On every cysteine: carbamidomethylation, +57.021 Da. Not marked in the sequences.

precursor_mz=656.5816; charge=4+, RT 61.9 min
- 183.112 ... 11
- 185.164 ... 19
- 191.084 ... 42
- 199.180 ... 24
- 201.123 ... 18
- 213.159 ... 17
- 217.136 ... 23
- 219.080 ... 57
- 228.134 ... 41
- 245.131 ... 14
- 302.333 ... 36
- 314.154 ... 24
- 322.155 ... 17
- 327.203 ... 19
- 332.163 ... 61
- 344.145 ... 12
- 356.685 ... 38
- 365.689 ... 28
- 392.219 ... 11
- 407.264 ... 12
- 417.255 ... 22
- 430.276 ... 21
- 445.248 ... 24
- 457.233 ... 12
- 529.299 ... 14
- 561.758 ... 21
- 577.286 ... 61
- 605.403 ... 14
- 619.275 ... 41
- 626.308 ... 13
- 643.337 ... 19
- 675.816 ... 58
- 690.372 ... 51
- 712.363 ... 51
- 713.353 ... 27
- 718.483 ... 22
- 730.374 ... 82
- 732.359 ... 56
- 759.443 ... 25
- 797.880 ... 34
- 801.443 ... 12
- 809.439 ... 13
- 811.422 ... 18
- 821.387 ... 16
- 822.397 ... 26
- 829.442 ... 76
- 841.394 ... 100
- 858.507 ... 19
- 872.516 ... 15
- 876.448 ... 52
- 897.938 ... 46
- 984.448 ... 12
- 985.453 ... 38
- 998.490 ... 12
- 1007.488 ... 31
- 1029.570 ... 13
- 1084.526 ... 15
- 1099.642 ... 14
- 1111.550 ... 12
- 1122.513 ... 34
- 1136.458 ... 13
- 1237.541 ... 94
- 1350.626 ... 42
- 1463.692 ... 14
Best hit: KVTEANSVISMLIDDMWICNKR 0.99
Molecular formula: C112H187N31O35S3; Precursor mass error: +0.2 ppm; Intensity explained: 75%; Cleavages seen: 15 of 21; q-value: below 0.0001; From protein: Uncharacterized protein (QR46_3390, A0A132NRI1); Neutral mass: 2622.297 Da; Order not fixed by the main ion series: K1-A5, N20-R22
Peaks accounted for: y3 at 417.26; y4 at 577.29; y5 at 690.37; y6 at 876.45; y7 at 1007.49; y8 at 1122.51; y8(2+) at 561.76; y9 at 1237.54; y9(2+) at 619.28; y10 at 1350.63; y10(2+) at 675.82; y11(2+) at 732.36; y12(2+) at 797.88; y13(2+) at 841.39; y14(2+) at 897.94; b5 at 529.30; b6 at 643.34; b7 at 730.37; b7(2+) at 365.69; b8 at 829.44; b6-NH3 at 626.31; b7-H2O at 712.36; b7-NH3 at 713.35; b7-H2O(2+) at 356.69; b8-H2O at 811.42; a8 at 801.44; int. VT-H2O at 183.11; int. VI-CO at 185.16; int. SM-CO at 191.08; int. VT at 201.12; int. VI at 213.16; int. ML-CO at 217.14; int. SM at 219.08; int. ML at 245.13; int. ISM-H2O at 314.15; int. ISM at 332.16; int. IDD at 344.15; int. ISML at 445.25

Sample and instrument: The sample analysed here came from Giardia duodenalis assemblage B. Trophozoite pellets lysed in 8 M urea, reduced, alkylated, acetone precipitated, trypsin digested; 500 ng injected in triplicate on EASY-nLC 1000 C18 60 min gradient, Q Exactive HF, top-15 data-dependent acquisition. Sample conditions: strain: WBC6; material: trophozoites; genotype: wild type (untransfected); medium: modified TYI-S-33. Peptides were produced with trypsin as the protease. Which instrument and fragmentation? Q Exactive HF and HCD.